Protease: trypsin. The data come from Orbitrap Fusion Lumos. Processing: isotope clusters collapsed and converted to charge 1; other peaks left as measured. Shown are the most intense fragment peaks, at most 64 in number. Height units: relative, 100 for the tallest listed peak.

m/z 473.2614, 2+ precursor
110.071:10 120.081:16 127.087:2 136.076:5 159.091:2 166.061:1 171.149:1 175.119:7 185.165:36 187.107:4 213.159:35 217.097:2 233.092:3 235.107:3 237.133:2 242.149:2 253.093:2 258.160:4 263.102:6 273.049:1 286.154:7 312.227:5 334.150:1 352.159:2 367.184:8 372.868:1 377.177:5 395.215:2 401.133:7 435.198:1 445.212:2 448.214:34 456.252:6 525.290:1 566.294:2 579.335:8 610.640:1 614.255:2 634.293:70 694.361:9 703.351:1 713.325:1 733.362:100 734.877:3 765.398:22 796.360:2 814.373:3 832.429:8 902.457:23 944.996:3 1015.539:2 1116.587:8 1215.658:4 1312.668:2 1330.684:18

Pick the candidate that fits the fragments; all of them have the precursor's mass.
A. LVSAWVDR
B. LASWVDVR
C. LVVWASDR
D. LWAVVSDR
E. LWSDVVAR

Candidate C.

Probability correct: 99%
Explained peaks: y6 733.362, y5 634.293, a2 185.165, b2 213.159, y4 448.214, y7 832.429, y6^2 367.184, y1 175.119, VW internal 286.154, b3 312.227, y3 377.177, VW-CO internal 258.160, immonium W 159.091